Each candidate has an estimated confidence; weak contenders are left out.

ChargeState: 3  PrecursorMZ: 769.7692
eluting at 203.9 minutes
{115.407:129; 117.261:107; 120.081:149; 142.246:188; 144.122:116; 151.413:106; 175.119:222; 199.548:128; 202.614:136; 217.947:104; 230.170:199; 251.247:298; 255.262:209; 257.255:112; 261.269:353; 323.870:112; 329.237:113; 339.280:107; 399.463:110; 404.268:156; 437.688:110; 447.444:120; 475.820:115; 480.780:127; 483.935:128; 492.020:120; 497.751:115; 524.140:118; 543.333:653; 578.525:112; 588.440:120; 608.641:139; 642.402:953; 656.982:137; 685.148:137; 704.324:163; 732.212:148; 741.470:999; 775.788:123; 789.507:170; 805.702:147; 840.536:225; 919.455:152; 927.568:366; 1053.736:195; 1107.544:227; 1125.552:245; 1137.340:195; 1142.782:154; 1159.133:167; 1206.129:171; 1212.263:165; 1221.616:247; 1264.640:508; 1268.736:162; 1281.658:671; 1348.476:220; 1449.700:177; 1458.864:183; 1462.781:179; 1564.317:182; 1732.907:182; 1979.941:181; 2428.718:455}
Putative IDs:
1) [+229.1629]-VVDVVVSVPTFFTDIERR, 90%
PTMs: a TMT 6/10/11-plex tag on the N-terminus
Calculated mass: 2306.2837 Da
Matched intensity: 38%
Backbone bonds with an ion: 8 of 17
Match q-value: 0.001
Precursor neutral mass: 2306.286 Da
Stretches of unproven order: V2-D3, P9-R17
Ion assignments: 741.470 = b5 | 642.402 = b4 | 1281.658 = y10 | 543.333 = b3 | 1264.640 = y10-NH3 | 927.568 = b7 | 840.536 = b6 | 175.119 = y1 | 230.170 = cleaved tag | 919.455 = y7-NH3 | 120.081 = F immonium | 329.237 = b1

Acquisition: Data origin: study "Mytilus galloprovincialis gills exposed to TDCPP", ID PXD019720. Sample: Mytilus galloprovincialis. Sample conditions: run type: fraction series; material: gills; mixed conditions: control, solvent control (acetone) and TDCPP 10 µg/L at 7 and 28 days; extract: high pH reversed-phase peptide fraction; fraction: fraction 7. The enzyme used for digestion was trypsin. What were the spectra measured on? LTQ Orbitrap Elite.